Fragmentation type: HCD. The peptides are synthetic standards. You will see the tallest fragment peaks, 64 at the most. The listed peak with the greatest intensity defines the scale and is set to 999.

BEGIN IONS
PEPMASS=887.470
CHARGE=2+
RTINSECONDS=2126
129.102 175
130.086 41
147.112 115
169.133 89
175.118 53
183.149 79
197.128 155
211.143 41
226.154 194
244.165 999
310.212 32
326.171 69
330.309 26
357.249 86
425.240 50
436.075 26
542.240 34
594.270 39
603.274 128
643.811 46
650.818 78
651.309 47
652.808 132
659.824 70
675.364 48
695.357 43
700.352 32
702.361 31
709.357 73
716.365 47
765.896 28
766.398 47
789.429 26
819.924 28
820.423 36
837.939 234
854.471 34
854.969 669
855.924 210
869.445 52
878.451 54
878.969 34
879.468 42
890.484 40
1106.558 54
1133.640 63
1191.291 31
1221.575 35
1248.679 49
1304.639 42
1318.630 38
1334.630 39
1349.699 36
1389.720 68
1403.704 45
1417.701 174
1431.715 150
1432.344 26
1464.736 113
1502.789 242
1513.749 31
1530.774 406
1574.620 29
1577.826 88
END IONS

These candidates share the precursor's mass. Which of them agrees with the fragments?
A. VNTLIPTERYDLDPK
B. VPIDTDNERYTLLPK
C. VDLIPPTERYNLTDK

The answer is B. Matching b and y ions: 5 for A, 18 for B and 2 for C.

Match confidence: 0.99
Explained peaks: y2 244.165; b13 1530.774; a13 1502.789; y14^2 837.939; y2-H2O 226.154; y1-H2O 129.102; b12 1417.701; b2 197.128; b11^2 652.808; y1 147.112; y12 1464.736; a2 169.133; y13 1577.826; y3 357.249; PI-CO internal 183.149; b12^2 709.357; PID internal 326.171; y9 1133.640; p-H2O^2 878.451; b4 425.240; y10 1248.679; y11^2 675.364; b13^2 iso1 766.398; b11-H2O^2 643.811; p-NH3^2 iso1 879.468; PI internal 211.143; y1-NH3 130.086; y11 1349.699; p-NH3^2 878.969; b3 310.212; b12-H2O^2 700.352; b13-NH3 1513.749; b13^2 765.896